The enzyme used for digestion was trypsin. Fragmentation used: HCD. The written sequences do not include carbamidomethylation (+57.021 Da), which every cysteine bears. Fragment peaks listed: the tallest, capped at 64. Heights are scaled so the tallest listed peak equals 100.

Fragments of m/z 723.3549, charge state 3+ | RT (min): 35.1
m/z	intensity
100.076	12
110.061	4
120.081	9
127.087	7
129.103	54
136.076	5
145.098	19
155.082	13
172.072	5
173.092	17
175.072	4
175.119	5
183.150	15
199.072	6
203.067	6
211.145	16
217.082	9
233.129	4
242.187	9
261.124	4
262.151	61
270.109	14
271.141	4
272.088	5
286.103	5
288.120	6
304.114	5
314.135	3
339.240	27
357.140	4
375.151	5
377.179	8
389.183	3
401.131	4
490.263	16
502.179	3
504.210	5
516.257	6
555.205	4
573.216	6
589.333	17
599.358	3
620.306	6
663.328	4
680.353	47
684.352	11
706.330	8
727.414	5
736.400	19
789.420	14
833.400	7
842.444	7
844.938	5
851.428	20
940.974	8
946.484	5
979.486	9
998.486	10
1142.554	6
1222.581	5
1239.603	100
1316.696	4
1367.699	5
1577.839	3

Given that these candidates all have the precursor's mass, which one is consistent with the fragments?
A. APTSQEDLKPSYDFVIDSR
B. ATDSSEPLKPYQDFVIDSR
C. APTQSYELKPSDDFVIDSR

B
In terms of matched b and y ions, the counts are 7 for A, 20 for B and 7 for C.

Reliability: 99%
Marked peaks: immonium F = 120.08; immonium Y = 136.08; a2 = 145.10; b2-H2O = 155.08; b2 = 173.09; int SS = 175.07; y1 = 175.12; int PL-CO = 183.15; int TD-H2O = 199.07; int DS = 203.07; int PL = 211.15; int TD = 217.08; int PY-CO = 233.13; int LK = 242.19; int PY = 261.12; y2 = 262.15; b3-H2O = 270.11; int TDS-H2O = 286.10; b3 = 288.12; int TDS = 304.11; int SEP = 314.14; int PLK = 339.24; b4-H2O = 357.14; b4 = 375.15; y3 = 377.18; int PYQ = 389.18; y4 = 490.26; int PYQD = 504.21; b6-H2O = 573.22; y5 = 589.33; int PLKPY = 599.36; y10²⁺ = 620.31; y11²⁺ = 684.35; int PLKPYQ = 727.41; y6 = 736.40; y13²⁺ = 789.42; y14-H2O²⁺ = 844.94; y7 = 851.43; y16²⁺ = 940.97; y8 = 979.49; y17²⁺ = 998.49; y9 = 1142.55; y10-NH3 = 1222.58; y10 = 1239.60; y11 = 1367.70; y13 = 1577.84